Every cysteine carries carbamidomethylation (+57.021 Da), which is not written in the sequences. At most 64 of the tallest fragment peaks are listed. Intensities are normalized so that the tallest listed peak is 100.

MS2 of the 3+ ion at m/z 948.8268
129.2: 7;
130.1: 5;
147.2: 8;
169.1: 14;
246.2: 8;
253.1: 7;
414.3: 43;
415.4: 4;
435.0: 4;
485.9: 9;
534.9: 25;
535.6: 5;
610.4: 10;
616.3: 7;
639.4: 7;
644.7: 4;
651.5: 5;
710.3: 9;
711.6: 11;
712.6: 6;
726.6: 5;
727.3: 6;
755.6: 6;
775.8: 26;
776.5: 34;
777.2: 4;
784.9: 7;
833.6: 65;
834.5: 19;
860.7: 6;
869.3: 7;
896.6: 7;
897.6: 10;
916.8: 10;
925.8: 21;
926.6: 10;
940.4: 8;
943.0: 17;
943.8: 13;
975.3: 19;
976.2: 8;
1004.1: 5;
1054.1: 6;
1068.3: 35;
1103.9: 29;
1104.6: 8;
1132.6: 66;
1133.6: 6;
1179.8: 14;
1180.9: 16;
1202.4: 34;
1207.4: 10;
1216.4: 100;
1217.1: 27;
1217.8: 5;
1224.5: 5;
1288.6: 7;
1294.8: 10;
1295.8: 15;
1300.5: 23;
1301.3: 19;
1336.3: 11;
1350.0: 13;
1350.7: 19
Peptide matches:
  LRQGLATRGDYFGDDALVGEAGPAPAVK	very high, 99%
Mods: none; Precursor error: +0.7 ppm; Explained intensity: 56%; Bond coverage: 12 of 27; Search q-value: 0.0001; Measured neutral mass: 2843.459 Da; Order not fixed by the main ion series: L1-Q3, G4-D10, F12-D14, V18-E20, A21-P23, P25-A26
Fragment annotation: y1 +K at 147.2, y2 +V at 246.2, y4 +PA at 414.3, y8 at 710.3, y13 at 1179.8, y14 +D at 1294.8, y25++ at 1224.5, b10++ at 534.9, b11++ +Y at 616.3, b14++ +FGD at 775.8, b15++ +D at 833.6, b16++ +A at 869.3, b17++ +L at 925.8, b20++ +VGE at 1068.3, b23++ +AGP at 1180.9, b24++ +A at 1216.4, b26++ +PA at 1300.5, b27++ +V at 1350.0, y1-H2O at 129.2, b2-NH3 at 253.1, b17-H2O++ at 916.8, b24-H2O++ at 1207.4, a12 at 1350.7, y20++ or b18++ at 975.3, y22++ or b21++ at 1103.9, prec-H2O+++ at 943.0, y4 isotope at 415.4

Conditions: Sample source (organism): Methylorubrum extorquens PA1. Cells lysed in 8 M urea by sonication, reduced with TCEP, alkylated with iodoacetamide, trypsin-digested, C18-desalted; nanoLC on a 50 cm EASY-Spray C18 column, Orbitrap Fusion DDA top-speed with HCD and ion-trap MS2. Enzyme used for proteolysis: trypsin. Spectra were recorded on Orbitrap Fusion using HCD fragmentation. Low-resolution MS/MS; allow 0.5 m/z on fragment masses.